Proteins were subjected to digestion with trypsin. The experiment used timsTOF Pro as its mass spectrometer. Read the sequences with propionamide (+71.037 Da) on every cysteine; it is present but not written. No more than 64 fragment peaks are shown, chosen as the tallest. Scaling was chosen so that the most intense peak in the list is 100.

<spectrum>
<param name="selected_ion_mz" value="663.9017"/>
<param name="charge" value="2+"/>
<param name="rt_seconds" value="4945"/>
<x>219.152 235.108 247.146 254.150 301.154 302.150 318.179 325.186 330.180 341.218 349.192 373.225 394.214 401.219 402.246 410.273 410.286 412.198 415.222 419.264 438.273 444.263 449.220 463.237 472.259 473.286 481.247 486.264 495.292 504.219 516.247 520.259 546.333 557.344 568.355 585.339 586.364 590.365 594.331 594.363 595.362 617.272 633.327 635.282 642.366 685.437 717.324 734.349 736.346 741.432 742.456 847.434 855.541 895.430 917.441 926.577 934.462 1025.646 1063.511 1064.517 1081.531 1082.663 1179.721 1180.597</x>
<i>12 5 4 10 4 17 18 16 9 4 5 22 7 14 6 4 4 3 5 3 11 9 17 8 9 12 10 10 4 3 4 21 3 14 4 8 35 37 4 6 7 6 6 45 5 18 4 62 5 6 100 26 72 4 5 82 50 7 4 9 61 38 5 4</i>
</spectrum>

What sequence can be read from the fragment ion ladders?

Given a precursor m/z of 663.9017 and a charge of 2+, the neutral mass equals 1325.789 Da.

y ladder from the C-terminus, baseline water + proton = 19.018:
y ion 402.246: +383.228 = an open gap
y ion 473.286: +71.040 = A
y ion 586.364: +113.078 = L/I
y ion 685.437: +99.073 = V
y ion 742.456: +57.019 = G
y ion 855.541: +113.085 = L/I
y ion 926.577: +71.036 = A
y ion 1025.646: +99.069 = V
y ion 1082.663: +57.017 = G
y ion 1179.721: +97.058 = P
Mass difference, last y ion to MH+: 147.08 = F

b ions: N-terminus first, starting mass one proton (1.007):
b ion 302.150: +301.143 = an open gap
b ion 401.219: +99.069 = V
b ion 472.259: +71.040 = A
b ion 585.339: +113.080 = L/I
b ion 642.366: +57.027 = G
b ion 741.432: +99.066 = V

Sequence with mass gaps: FPGVALGVLA{383.228}. Mass does not tell L from I, so L stands for either.

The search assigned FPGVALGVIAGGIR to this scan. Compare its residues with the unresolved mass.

383.228: GGIR, 383.228 by calculation
The peptide's calculated mass is 1325.782 Da.

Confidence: 99%
Assigned peaks: [(254.150, "PGV internal"), (302.150, "b3"), (325.186, "PGVA internal"), (341.218, "GVAL internal"), (373.225, "a4"), (401.219, "b4"), (402.246, "y4"), (438.273, "PGVAL internal"), (444.263, "a5"), (472.259, "b5"), (473.286, "y5"), (495.292, "PGVALG internal"), (557.344, "a6"), (585.339, "b6"), (586.364, "y6"), (590.365, "y13++"), (642.366, "b7"), (685.437, "y7"), (741.432, "b8"), (742.456, "y8"), (855.541, "y9"), (926.577, "y10"), (1025.646, "y11"), (1082.663, "y12"), (1179.721, "y13")]